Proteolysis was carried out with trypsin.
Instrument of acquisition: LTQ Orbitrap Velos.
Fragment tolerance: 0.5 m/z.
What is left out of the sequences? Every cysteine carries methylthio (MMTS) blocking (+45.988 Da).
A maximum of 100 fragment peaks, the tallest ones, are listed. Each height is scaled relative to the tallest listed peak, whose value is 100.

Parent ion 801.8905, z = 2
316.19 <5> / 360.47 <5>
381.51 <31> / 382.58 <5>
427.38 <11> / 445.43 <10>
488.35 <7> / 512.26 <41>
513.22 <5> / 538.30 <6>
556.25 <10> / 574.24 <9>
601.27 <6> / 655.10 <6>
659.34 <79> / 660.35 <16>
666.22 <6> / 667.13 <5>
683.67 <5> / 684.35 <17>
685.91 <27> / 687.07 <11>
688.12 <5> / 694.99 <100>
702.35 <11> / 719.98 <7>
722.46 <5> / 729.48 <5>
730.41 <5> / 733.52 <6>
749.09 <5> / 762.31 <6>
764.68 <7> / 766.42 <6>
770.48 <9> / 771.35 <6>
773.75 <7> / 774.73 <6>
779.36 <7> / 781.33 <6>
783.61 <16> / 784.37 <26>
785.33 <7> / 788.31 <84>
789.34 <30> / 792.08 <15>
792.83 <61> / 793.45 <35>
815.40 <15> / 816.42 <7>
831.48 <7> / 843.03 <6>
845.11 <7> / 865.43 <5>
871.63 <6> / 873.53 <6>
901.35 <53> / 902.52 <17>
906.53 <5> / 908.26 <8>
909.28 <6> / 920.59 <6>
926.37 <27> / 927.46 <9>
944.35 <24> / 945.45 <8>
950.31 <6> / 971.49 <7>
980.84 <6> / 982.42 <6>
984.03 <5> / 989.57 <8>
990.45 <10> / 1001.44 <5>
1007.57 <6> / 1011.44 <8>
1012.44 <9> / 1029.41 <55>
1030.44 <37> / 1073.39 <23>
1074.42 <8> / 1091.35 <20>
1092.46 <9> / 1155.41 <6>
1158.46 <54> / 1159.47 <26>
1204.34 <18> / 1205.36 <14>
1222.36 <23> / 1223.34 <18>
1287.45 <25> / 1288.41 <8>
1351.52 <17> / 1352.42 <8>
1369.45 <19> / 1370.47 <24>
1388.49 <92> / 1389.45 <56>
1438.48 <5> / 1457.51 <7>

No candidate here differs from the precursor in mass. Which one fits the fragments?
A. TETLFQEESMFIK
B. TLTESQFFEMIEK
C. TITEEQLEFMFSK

C. Matched b and y fragment ions: 6 for A, 7 for B and 19 for C.

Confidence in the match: very strong
Marked peaks:
b3	316.19
y4	512.26
y4 iso1	513.22
b5-18	556.25
b5	574.24
y5	659.34
y5 iso1	660.35
b6-18	684.35
y11-18^2+	685.91
y11^2+	694.99
b6	702.35
y6	788.31
y6 iso1	789.34
prec-18^2+	792.83
b7	815.40
b7 iso1	816.42
y7	901.35
y7 iso1	902.52
b8-18	926.37
b8-18 iso1	927.46
b8	944.35
b8 iso1	945.45
y8-18	1011.44
y8-17	1012.44
y8	1029.41
y8 iso1	1030.44
b9-18	1073.39
b9	1091.35
b9 iso1	1092.46
y9	1158.46
y9 iso1	1159.47
b10-18	1204.34
b10-18 iso1	1205.36
b10	1222.36
b10 iso1	1223.34
y10	1287.45
y10 iso1	1288.41
b11-18	1351.52
b11-18 iso1	1352.42
b11	1369.45
y11-18	1370.47
y11	1388.49
y11 iso1	1389.45
b12-18	1438.48